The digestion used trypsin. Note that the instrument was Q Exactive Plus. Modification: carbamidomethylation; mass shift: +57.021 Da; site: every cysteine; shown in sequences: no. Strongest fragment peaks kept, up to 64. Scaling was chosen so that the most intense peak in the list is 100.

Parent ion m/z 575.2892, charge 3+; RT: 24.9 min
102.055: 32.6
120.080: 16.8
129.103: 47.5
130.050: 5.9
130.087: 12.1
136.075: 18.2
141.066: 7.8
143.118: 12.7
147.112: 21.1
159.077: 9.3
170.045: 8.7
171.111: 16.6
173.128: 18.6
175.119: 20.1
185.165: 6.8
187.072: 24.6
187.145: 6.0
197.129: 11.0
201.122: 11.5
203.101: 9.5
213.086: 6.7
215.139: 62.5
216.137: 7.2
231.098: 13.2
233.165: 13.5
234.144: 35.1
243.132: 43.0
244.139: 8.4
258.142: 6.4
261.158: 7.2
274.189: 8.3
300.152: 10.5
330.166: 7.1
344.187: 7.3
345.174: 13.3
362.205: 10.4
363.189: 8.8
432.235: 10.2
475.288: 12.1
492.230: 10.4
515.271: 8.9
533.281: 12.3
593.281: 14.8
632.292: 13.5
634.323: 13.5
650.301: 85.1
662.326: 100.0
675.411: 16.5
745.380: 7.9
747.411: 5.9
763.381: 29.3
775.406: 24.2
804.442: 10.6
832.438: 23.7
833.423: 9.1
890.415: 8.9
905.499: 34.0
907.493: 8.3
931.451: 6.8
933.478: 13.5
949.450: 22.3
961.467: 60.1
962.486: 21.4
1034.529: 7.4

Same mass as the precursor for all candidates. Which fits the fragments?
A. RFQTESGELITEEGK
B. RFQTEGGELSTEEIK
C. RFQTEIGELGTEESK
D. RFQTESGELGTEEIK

C, namely RFQTEIGELGTEESK. b and y ions matched to peaks: 4 for A, 4 for B, 14 for C and 4 for D.

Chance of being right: 99%
Ion assignments: b5 (662.326) | y6 (650.301) | b8 (961.467) | y1-H2O (129.103) | y2 (234.144) | Imm-E (102.055) | y7 (763.381) | internal GE (187.072) | b6 (775.406) | b7 (832.438) | y9 (949.450) | y1 (147.112) | Imm-F (120.080) | internal IG (171.111) | y5 (593.281) | a8 (933.478) | y6-H2O (632.292) | y3-H2O (345.174) | internal TE (231.098) | internal IG-CO (143.118) | b4 (533.281) | y1-NH3 (130.087) | y4 (492.230) | b3 (432.235) | internal TE-CO (203.101) | internal GT (159.077) | b4-H2O (515.271) | y3 (363.189) | y7-H2O (745.380) | internal GT-H2O (141.066) | y2-H2O (216.137) | y9-H2O (931.451) | internal TE-H2O (213.086) | b4-H2O^2 (258.142) | a6 (747.411)
Probably mixed in: LETESLLQSK (2+, m/z 574.32): b2 (243.132) | y3 (362.205) | y4 (475.288) | y7 (804.442) | y8 (905.499) | y9 (1034.529)